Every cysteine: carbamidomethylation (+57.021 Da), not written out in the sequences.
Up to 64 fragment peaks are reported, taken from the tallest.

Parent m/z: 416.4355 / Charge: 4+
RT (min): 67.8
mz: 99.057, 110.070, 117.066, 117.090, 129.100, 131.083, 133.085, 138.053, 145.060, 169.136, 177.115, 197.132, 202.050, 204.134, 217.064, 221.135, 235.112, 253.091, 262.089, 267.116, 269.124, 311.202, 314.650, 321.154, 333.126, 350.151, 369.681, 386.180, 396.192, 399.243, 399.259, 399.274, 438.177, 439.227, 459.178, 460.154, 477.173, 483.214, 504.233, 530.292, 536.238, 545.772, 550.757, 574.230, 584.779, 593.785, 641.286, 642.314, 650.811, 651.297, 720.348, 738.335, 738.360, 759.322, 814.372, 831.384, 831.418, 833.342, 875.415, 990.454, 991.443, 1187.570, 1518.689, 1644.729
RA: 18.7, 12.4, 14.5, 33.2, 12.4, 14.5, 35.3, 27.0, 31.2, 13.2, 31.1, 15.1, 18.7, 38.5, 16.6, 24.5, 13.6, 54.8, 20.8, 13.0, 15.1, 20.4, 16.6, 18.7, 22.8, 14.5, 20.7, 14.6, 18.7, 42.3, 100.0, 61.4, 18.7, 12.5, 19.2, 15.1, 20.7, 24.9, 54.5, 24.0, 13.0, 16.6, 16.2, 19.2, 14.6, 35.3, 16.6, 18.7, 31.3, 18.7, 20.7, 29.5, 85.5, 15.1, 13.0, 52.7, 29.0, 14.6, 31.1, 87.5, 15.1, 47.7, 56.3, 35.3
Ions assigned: Imm-H at 110.07, a2+ at 117.07, b2+ at 145.06, y2+ at 204.13, y7++ at 321.15, internal AM[Oxidation]N at 333.13, y8++ at 369.68, y12+++ at 396.19, b5-NH3+ at 460.15, b5+ at 477.17, y14+++ at 483.21, y6+ at 504.23, b6+ at 574.23, y12-H2O++ at 584.78, y12++ at 593.79, y13++ at 650.81, y8-H2O+ at 720.35, y8+ at 738.36, y9+ at 875.42, y10+ at 990.45, y15+ at 1518.69
Best candidate: GSAM[Oxidation]NPVDHPHGGGEGK (near certain, 99%)
Formula: C67H103N23O25S
Protein match: Large ribosomal subunit protein uL2 (rplB, P56030)
Position in protein: 223-239
Precursor neutral mass: 1661.713 Da
Stretches of unproven order: G1-S2, G12-E15, G16-K17

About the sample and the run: The sample: organism: Helicobacter pylori. The peptides come from proteins digested with trypsin.